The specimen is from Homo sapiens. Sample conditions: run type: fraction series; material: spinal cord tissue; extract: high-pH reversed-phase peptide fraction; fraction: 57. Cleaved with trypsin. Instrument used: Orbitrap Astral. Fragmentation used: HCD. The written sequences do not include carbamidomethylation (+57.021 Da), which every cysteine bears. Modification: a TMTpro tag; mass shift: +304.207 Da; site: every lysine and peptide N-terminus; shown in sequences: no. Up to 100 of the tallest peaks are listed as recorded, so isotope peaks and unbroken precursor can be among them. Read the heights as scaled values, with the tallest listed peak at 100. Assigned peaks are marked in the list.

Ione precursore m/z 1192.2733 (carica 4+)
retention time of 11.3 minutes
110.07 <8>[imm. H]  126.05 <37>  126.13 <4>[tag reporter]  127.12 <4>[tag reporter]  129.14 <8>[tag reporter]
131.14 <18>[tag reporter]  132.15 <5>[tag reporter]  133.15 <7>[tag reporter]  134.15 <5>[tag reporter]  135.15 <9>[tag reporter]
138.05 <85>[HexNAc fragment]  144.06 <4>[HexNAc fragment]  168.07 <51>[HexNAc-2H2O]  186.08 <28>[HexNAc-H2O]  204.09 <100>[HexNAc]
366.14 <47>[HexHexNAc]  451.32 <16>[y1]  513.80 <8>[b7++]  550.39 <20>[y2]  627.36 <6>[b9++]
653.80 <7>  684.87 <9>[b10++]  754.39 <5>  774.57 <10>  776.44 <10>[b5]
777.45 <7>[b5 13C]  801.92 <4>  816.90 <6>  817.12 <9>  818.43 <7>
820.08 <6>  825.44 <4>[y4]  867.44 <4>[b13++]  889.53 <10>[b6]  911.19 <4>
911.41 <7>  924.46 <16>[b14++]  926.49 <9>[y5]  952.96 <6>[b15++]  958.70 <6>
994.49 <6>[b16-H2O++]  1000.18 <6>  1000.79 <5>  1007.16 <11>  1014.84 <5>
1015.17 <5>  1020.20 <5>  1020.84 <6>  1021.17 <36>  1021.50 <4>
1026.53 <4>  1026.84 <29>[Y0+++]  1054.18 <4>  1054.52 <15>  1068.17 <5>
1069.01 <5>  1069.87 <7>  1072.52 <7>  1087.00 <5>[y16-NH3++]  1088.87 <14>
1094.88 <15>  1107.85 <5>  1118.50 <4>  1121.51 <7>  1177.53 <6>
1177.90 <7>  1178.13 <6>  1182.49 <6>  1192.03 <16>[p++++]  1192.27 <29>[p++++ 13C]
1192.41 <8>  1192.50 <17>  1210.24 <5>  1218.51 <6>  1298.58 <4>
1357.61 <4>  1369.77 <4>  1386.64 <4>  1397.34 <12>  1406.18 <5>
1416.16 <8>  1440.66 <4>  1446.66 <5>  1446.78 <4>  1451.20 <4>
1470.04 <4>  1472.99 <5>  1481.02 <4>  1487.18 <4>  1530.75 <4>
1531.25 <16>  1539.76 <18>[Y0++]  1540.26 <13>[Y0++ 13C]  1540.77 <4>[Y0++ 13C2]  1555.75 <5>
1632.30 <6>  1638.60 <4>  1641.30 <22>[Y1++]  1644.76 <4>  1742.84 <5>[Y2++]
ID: DGSIVIHNLDYSDNGTFTCDVK plus an N-glycan near 1687 Da; its composition is open, taking the precursor as the M+1 isotope peak (prob. 90%)